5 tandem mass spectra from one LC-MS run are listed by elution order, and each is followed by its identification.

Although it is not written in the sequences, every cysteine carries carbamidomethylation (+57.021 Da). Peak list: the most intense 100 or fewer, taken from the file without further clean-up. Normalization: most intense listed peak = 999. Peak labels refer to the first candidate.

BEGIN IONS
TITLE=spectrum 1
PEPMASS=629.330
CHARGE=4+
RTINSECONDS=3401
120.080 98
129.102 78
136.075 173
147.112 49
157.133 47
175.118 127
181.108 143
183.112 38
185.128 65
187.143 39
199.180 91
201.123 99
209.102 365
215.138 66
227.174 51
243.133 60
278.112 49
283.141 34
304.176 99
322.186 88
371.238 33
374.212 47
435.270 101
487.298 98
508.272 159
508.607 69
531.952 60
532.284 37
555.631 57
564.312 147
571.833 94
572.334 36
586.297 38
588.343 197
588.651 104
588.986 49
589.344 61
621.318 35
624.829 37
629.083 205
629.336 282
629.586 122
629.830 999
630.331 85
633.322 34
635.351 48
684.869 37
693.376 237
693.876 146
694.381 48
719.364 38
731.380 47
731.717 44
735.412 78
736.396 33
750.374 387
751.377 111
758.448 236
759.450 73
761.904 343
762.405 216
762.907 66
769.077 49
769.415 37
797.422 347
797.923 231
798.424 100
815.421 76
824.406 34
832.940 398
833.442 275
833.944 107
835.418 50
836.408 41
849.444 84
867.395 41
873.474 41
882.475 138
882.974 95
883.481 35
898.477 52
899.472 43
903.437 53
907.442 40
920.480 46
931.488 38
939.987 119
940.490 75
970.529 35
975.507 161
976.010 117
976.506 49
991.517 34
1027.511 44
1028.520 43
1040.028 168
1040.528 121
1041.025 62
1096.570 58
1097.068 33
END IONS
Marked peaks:
175.118 y1 +R
374.212 y3 +QA
487.298 y4 +I
588.343 y5 +T
758.448 y7 +GI
873.474 y8 +D
571.833 y10^2+ +RI
693.376 y12^2+ +QD
761.904 y13^2+ +H
508.272 y13^3+
797.422 y14^2+ +A
531.952 y14^3+
832.940 y15^2+ +A
555.631 y15^3+
882.475 y16^2+ +V
588.651 y16^3+
939.987 y17^2+ +D
975.507 y18^2+ +A
1040.028 y19^2+ +E
1096.570 y20^2+ +L
731.380 y20^3+
769.077 y21^3+ +L
209.102 b2 +HA
322.186 b3 +L
435.270 b4 +L
564.312 b5 +E
635.351 b6 +A
750.374 b7 +D
849.444 b8 +V
920.480 b9 +A
991.517 b10 +A
684.869 y12-17^2+
304.176 b3-18
181.108 a2
624.829 parent-17^4+
629.083 parent^4+
157.133 int(AL-28)
185.128 int(AL)
187.143 int(IT-28)
199.180 int(LL-28)
215.138 int(IT)
227.174 int(LL)
243.133 int(LE)
508.607 y13^3+ isotope
532.284 y14^3+ isotope
572.334 y10^2+ isotope
588.986 y16^3+ isotope
589.344 y5 isotope
629.336 parent^4+ isotope
629.586 parent^4+ 2nd isotope
693.876 y12^2+ isotope
694.381 y12^2+ 2nd isotope
731.717 y20^3+ isotope
751.377 b7 isotope
759.450 y7 isotope
762.405 y13^2+ isotope
762.907 y13^2+ 2nd isotope
769.415 y21^3+ isotope
797.923 y14^2+ isotope
798.424 y14^2+ 2nd isotope
833.442 y15^2+ isotope
833.944 y15^2+ 2nd isotope
882.974 y16^2+ isotope
883.481 y16^2+ 2nd isotope
940.490 y17^2+ isotope
976.010 y18^2+ isotope
976.506 y18^2+ 2nd isotope
1040.528 y19^2+ isotope
1041.025 y19^2+ 2nd isotope
1097.068 y20^2+ isotope
Possible sequences:
* HALLEADVAAHQDRIDGITIQAR picked at isotope +1 0.90
Modified residues: none; Chemical formula: C107H177N35O35; From protein: Spectrin alpha chain, non-erythrocytic 1 (SPTAN1, Q13813)

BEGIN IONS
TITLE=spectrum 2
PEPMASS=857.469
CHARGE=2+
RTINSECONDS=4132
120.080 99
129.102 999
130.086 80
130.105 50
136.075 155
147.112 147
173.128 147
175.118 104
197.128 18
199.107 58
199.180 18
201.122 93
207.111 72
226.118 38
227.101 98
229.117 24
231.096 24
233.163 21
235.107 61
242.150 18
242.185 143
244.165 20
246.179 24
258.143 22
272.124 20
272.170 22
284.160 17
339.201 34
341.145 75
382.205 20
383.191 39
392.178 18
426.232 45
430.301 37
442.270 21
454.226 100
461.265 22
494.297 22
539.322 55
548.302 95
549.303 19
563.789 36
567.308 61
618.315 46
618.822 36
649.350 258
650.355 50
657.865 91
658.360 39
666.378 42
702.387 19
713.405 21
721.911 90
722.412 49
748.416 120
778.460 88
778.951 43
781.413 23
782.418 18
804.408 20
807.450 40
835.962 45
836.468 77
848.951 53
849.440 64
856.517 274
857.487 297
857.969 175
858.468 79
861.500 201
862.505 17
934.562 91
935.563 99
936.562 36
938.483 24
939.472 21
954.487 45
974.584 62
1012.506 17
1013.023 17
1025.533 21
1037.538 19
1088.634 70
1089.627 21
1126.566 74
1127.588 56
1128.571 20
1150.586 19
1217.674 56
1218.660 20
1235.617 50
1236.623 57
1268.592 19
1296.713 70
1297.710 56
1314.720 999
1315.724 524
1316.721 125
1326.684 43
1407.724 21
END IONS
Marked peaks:
147.112 y1 +K
246.179 y2 +V
461.265 y5 +GGT
548.302 y6 +S
649.350 y7 +T
748.416 y8 +V
861.500 y9 +L
974.584 y10 +I
1088.634 y11 +N
1217.674 y12 +E
1314.720 y13 +P
657.865 y13^2+
721.911 y14^2+ +K
778.460 y15^2+ +L
272.124 b2 +[+43.0058]-DL
129.102 y1-18
130.086 y1-17
1296.713 y13-18
713.405 y14-17^2+
382.205 b3-18
383.191 b3-17
848.951 parent-17^2+
258.143 int(GTV)
341.145 int(PEN)
454.226 int(PENI)
567.308 int(PENIL)
666.378 int(PENILV)
130.105 y1-18 isotope
549.303 y6 isotope
650.355 y7 isotope
658.360 y13^2+ isotope
722.412 y14^2+ isotope
862.505 y9 isotope
1297.710 y13-18 isotope
1315.724 y13 isotope
1316.721 y13 2nd isotope
Possible sequences:
* [+43.0058]-DLKPENILVTSGGTVK 0.99
Modified residues: carbamylation on the N-terminus; Chemical formula: C74H128N20O26; From protein: Cyclin-dependent kinase 4 (CDK4, P11802)

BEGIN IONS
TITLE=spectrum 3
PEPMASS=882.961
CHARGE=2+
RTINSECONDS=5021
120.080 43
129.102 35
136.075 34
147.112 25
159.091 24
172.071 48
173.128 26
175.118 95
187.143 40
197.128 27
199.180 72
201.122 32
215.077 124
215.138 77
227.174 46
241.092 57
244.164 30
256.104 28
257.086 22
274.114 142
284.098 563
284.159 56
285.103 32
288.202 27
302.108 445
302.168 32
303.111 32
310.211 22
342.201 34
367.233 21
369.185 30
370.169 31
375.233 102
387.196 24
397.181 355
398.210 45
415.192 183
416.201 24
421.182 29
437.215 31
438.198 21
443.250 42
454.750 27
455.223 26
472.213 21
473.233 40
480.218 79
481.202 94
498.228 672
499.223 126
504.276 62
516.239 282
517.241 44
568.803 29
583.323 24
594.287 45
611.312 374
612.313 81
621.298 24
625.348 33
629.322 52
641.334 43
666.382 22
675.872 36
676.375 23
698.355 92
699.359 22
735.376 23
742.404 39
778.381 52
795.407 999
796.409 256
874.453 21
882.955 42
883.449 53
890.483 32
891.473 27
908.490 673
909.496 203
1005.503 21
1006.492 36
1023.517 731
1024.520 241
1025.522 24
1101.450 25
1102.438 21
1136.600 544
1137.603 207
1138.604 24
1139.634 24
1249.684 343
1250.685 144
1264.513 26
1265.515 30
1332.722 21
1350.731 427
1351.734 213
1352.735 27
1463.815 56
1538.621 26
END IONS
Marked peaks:
175.118 y1 +R
288.202 y2 +L
375.233 y3 +S
504.276 y4 +E
641.334 y5 +H
698.355 y6 +G
795.407 y7 +P
908.490 y8 +L
454.750 y8^2+
1023.517 y9 +D
1136.600 y10 +I
568.803 y10^2+
1249.684 y11 +L
625.348 y11^2+
1350.731 y12 +T
675.872 y12^2+
1463.815 y13 +L
215.077 b2 +[+43.0058]-GN
302.108 b3 +S
415.192 b4 +L
516.239 b5 +T
629.322 b6 +L
742.404 b7 +I
778.381 y7-17
890.483 y8-18
1005.503 y9-18
1006.492 y9-17
1332.722 y12-18
284.098 b3-18
397.181 b4-18
498.228 b5-18
611.312 b6-18
274.114 a3
387.196 a4
874.453 parent-17^2+
173.128 int(SL-28)
187.143 int(LT-28)
197.128 int(LT-18)
199.180 int(LI-28)
201.122 int(SL)
215.138 int(LT)
227.174 int(LI)
284.159 int(SLT-18)
302.168 int(SLT)
342.201 int(LID)
421.182 int(PGHE)
443.250 int(TLID)
621.298 int(PGHESL)
285.103 b3-18 isotope
303.111 b3 isotope
517.241 b5 isotope
612.313 b6-18 isotope
676.375 y12^2+ isotope
699.359 y6 isotope
796.409 y7 isotope
909.496 y8 isotope
1024.520 y9 isotope
1025.522 y9 2nd isotope
1137.603 y10 isotope
1138.604 y10 2nd isotope
1250.685 y11 isotope
1351.734 y12 isotope
1352.735 y12 2nd isotope
Possible sequences:
* [+43.0058]-GNSLTLIDLPGHESLR 0.99
Modified residues: carbamylation on the N-terminus; Chemical formula: C75H125N23O26; From protein: Signal recognition particle receptor subunit beta (SRPRB, Q9Y5M8)

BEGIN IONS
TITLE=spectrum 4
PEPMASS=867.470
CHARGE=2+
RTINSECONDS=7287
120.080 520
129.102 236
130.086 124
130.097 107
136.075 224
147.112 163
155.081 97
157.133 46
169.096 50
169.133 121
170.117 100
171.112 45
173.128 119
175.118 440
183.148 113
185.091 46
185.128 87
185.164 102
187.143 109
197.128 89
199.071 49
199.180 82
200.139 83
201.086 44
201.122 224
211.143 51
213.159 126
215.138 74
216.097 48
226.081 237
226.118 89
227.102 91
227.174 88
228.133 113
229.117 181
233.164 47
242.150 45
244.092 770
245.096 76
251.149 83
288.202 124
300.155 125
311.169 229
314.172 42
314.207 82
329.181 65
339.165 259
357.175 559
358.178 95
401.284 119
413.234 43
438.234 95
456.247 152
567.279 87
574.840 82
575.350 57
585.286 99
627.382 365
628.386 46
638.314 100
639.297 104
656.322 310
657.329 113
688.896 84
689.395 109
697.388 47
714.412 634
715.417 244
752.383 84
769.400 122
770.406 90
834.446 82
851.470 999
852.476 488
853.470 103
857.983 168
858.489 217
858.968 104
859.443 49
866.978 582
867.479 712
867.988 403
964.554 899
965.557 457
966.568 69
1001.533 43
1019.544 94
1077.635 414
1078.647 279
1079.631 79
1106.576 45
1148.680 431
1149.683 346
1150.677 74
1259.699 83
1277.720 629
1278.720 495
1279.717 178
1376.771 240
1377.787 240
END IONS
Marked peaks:
175.118 y1 +R
288.202 y2 +I
401.284 y3 +L
627.382 y5 +PE
714.412 y6 +S
851.470 y7 +H
964.554 y8 +I
1077.635 y9 +I
1148.680 y10 +A
574.840 y10^2+
1277.720 y11 +E
1376.771 y12 +V
688.896 y12^2+
244.092 b2 +EN
357.175 b3 +I
456.247 b4 +V
585.286 b5 +E
656.322 b6 +A
769.400 b7 +I
1019.544 b9 +IH
1106.576 b10 +S
697.388 y6-17
834.446 y7-17
1259.699 y11-18
226.081 b2-18
339.165 b3-18
438.234 b4-18
567.279 b5-18
638.314 b6-18
639.297 b6-17
752.383 b7-17
1001.533 b9-18
216.097 a2
329.181 a3
857.983 parent-18^2+
866.978 parent^2+
157.133 int(AI-28)
185.091 int(SP)
185.128 int(AI)
185.164 int(IV-28)
199.180 int(II-28)
200.139 int(NI-28)
201.086 int(EA)
201.122 int(VE-28)
213.159 int(IV)
227.102 int(PE)
227.174 int(II)
228.133 int(NI)
229.117 int(VE)
251.149 int(IH)
300.155 int(VEA)
314.172 int(EAI)
245.096 b2 isotope
358.178 b3 isotope
628.386 y5 isotope
657.329 b6 isotope
689.395 y12^2+ isotope
715.417 y6 isotope
770.406 b7 isotope
852.476 y7 isotope
858.489 parent-18^2+ isotope
867.479 parent^2+ isotope
867.988 parent^2+ 2nd isotope
965.557 y8 isotope
966.568 y8 2nd isotope
1078.647 y9 isotope
1149.683 y10 isotope
1150.677 y10 2nd isotope
1278.720 y11 isotope
1279.717 y11 2nd isotope
Possible sequences:
* ENIVEAIIHSPELIR picked at isotope +1 0.90
Modified residues: none; Chemical formula: C77H129N21O24; From protein: Importin-7 (IPO7, O95373)

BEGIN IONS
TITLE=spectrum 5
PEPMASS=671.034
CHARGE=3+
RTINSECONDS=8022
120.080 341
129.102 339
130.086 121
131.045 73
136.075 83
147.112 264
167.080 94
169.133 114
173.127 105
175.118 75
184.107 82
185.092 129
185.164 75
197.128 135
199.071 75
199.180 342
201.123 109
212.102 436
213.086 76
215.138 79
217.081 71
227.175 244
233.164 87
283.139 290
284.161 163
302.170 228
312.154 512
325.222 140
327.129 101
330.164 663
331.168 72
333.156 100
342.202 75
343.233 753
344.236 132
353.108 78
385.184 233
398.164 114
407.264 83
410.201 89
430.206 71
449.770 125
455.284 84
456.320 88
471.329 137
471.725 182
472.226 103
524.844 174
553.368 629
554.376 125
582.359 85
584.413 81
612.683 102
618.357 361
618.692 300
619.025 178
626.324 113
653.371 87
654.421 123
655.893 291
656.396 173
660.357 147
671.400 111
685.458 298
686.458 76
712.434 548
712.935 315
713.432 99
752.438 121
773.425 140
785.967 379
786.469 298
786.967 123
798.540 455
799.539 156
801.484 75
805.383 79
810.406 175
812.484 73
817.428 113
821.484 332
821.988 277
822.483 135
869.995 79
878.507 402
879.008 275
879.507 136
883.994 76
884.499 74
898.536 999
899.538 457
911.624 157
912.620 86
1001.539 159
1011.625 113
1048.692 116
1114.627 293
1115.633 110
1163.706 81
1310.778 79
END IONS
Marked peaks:
147.112 y1 +K
343.233 y3 +PV
471.329 y4 +K
584.413 y5 +L
685.458 y6 +T
798.540 y7 +L
911.624 y8 +L
456.320 y8^2+
1048.692 y9 +H
524.844 y9^2+
1163.706 y10 +D
582.359 y10^2+
1310.778 y11 +F
655.893 y11^2+
712.434 y12^2+ +L
785.967 y13^2+ +F
821.484 y14^2+ +A
878.507 y15^2+ +N
618.357 y16^3+ +P
129.102 y1-18
130.086 y1-17
325.222 y3-18
812.484 y14-18^2+
869.995 y15-17^2+
353.108 b3-17
131.045 a1
283.139 int(PNA)
333.156 int(NAF)
430.206 int(PNAF)
120.080 imm F
344.236 y3 isotope
618.692 y16^3+ isotope
619.025 y16^3+ 2nd isotope
656.396 y11^2+ isotope
686.458 y6 isotope
712.935 y12^2+ isotope
713.432 y12^2+ 2nd isotope
786.469 y13^2+ isotope
786.967 y13^2+ 2nd isotope
799.539 y7 isotope
821.988 y14^2+ isotope
822.483 y14^2+ 2nd isotope
879.008 y15^2+ isotope
879.507 y15^2+ 2nd isotope
912.620 y8 isotope
Possible sequences:
* [+43.0058]-DPNAFLFDHLLTLKPVK 0.99
Modified residues: carbamylation on the N-terminus; Chemical formula: C95H147N23O25; From protein: Eukaryotic translation initiation factor 3 subunit M (EIF3M, Q7L2H7)

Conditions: Species of origin: Homo sapiens. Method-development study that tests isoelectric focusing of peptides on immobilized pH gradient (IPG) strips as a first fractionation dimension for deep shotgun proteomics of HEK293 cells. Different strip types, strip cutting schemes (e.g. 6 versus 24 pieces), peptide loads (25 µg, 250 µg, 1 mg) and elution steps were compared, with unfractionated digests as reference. Experimental condition: run type: fraction series; strain: HEK293; material: cells; dose: 1 mg peptide; fraction: 02. For digestion, trypsin was used. Ions fragmented via HCD.